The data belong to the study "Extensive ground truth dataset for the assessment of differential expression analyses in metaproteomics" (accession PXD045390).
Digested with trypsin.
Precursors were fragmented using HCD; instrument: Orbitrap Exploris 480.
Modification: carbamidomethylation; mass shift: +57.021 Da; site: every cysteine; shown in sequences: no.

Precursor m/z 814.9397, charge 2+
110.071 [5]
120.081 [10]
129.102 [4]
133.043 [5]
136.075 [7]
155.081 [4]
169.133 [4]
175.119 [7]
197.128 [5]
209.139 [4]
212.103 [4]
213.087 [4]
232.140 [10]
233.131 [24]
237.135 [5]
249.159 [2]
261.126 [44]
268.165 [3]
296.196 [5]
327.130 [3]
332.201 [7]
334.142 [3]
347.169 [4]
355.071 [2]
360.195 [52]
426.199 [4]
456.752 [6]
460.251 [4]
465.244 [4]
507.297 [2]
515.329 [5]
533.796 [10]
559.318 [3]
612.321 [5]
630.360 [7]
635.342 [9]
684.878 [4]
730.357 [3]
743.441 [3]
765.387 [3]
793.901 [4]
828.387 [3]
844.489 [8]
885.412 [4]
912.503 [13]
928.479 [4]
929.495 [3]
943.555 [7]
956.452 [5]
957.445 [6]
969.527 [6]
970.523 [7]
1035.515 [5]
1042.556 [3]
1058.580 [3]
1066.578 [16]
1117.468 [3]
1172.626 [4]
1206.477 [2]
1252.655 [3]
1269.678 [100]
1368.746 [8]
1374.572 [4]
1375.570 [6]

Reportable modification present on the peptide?
Yes; oxidation on M1.

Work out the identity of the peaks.
y1 +R 175.119
y2 +G 232.140
y3 +D 347.169
y4 +I 460.251
y5 +V 559.318
y6 +A 630.360
y7 +I 743.441
y8 +T 844.489
y9 +V 943.555
y10 +D 1058.580
y11 +N 1172.626
y12 +P 1269.678
y12^2 635.342
y13 +V 1368.746
y13^2 684.878
b2 +M(+15.99)I 261.126
b3 +V 360.195
y12-NH3 1252.655
b2-CH4SO 197.128
b3-CH4SO 296.196
a2 233.131
a3 332.201
int PN 212.103
int PND 327.130
int VPND 426.199

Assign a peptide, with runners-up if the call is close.
M(+15.99)IVPNDVTIAVIDGR
ID confidence: 99%
Other candidates: -
Likely interfering peptide: HVDIFTDGACSGNPGPGGWGAVLR (3+), giving b2 237.135, b4 465.244, y5 515.329, b7 828.387, b8 885.412, y9 912.503, b9 956.452, y10 969.527, y11 1066.578, b13 1374.572